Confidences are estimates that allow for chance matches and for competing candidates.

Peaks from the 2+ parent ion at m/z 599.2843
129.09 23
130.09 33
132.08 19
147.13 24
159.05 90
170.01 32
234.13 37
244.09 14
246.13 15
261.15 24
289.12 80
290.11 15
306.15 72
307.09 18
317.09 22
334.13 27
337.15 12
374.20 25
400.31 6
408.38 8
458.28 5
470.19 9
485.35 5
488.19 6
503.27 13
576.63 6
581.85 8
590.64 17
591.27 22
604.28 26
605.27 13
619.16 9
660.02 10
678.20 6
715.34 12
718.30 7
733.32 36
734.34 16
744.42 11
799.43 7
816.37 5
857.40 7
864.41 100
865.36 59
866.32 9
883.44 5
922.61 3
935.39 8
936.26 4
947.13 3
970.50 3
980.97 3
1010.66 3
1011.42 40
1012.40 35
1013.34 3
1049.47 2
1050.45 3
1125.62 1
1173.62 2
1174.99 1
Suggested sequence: WFMETEGAVK [very high, 99%]
Chemical formula: C55H80N12O16S
Mass error: +0.4 ppm
Explained intensity: 52%
Bond coverage: 9 of 9
Organism: Xenopus laevis
Order taken from the database: none
Interpreted peaks:
129.09 23 y1-H2O
130.09 33 y1-NH3
132.08 19 n/a
147.13 24 y1
159.05 90 n/a
170.01 32 n/a
234.13 37 n/a
244.09 14 n/a
246.13 15 y2
261.15 24 n/a
289.12 80 n/a
290.11 15 n/a
306.15 72 a2
307.09 18 n/a
317.09 22 y3
334.13 27 b2
337.15 12 n/a
374.20 25 y4
400.31 6 n/a
408.38 8 n/a
458.28 5 n/a
470.19 9 n/a
485.35 5 y5-H2O
488.19 6 n/a
503.27 13 y5
576.63 6 n/a
581.85 8 n/a
590.64 17 n/a
591.27 22 p-NH3^2
604.28 26 y6
605.27 13 y6 iso1
619.16 9 n/a
660.02 10 n/a
678.20 6 b5-NH3
715.34 12 y7-H2O
718.30 7 n/a
733.32 36 y7
734.34 16 y7 iso1
744.42 11 n/a
799.43 7 n/a
816.37 5 n/a
857.40 7 n/a
864.41 100 y8
865.36 59 y8 iso1
866.32 9 n/a
883.44 5 n/a
922.61 3 n/a
935.39 8 n/a
936.26 4 n/a
947.13 3 n/a
970.50 3 n/a
980.97 3 n/a
1010.66 3 n/a
1011.42 40 y9
1012.40 35 n/a
1013.34 3 n/a
1049.47 2 n/a
1050.45 3 n/a
1125.62 1 n/a
1173.62 2 n/a
1174.99 1 n/a

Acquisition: Biological source: Xenopus laevis. Recorded for this sample: material: egg extract; extract: biotinylated H3.3 N-terminal tail peptide pull-down, streptavidin beads. The proteins were cleaved with trypsin. Instrument: Orbitrap Fusion; fragmentation: HCD. Expect fragment mass errors of up to 0.5 m/z.